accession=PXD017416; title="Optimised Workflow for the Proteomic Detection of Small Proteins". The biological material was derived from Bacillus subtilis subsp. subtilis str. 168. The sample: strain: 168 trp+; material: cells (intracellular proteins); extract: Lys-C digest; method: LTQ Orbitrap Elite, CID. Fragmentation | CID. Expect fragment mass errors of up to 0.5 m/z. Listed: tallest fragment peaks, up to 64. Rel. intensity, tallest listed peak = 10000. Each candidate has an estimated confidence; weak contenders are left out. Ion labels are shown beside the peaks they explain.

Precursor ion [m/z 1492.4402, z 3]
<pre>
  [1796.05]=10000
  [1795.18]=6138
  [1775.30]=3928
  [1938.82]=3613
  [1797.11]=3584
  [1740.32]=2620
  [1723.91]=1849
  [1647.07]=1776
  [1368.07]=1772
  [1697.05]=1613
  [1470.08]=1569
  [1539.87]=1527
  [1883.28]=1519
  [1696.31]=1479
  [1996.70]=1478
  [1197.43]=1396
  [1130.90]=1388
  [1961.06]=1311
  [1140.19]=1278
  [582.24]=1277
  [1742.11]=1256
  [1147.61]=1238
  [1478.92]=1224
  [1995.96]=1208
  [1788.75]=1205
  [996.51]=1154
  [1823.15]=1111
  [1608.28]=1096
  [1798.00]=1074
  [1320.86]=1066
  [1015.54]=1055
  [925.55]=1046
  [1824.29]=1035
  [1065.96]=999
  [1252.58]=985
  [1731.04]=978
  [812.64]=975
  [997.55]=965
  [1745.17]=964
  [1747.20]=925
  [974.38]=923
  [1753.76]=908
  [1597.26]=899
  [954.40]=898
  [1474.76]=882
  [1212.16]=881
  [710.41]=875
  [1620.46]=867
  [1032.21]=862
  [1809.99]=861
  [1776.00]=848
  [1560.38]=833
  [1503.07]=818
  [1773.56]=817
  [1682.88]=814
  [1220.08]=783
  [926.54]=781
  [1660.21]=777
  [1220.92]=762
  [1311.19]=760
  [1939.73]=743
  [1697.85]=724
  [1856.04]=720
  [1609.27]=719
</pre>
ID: none found
Neutral mass: 4474.299 Da